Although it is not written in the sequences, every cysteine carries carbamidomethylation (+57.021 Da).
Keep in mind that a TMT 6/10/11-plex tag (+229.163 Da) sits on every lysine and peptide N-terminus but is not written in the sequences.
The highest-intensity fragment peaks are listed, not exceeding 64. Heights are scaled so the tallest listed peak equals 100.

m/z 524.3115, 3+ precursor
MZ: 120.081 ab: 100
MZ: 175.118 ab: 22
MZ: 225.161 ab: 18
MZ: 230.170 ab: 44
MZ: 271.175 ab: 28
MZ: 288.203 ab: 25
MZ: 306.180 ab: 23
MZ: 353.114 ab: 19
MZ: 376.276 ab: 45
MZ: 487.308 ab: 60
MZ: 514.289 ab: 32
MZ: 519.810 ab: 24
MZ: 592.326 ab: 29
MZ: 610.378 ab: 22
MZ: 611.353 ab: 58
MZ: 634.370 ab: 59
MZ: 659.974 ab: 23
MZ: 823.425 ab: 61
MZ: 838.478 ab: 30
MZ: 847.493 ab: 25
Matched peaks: y1 +R at 175.118, y2 +L at 288.203, y5 +PPE at 611.353, y5++ at 306.180, y8 +GGL at 838.478, b3 +SGL at 487.308, b4 +F at 634.370, b7 +VGG at 847.493, y2-NH3 at 271.175, immonium F at 120.081, cleaved tag at 230.170
Leading candidate: SGLFVGGLPPELR
How sure: high
Bonds covered: 7 of 12 | From protein: Neurexin-1 (NRXN1, Q9ULB1) | Observed mass: 1569.913 Da | Order not shown by the fragments: S1-L3, P9-E11

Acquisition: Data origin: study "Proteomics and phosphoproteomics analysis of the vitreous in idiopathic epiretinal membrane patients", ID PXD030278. In terms of species, the sample is from Homo sapiens. Experimental condition: material: vitreous humor. The protease here was trypsin. The mass spectrometer used was Orbitrap Exploris 480, with HCD as the fragmentation method.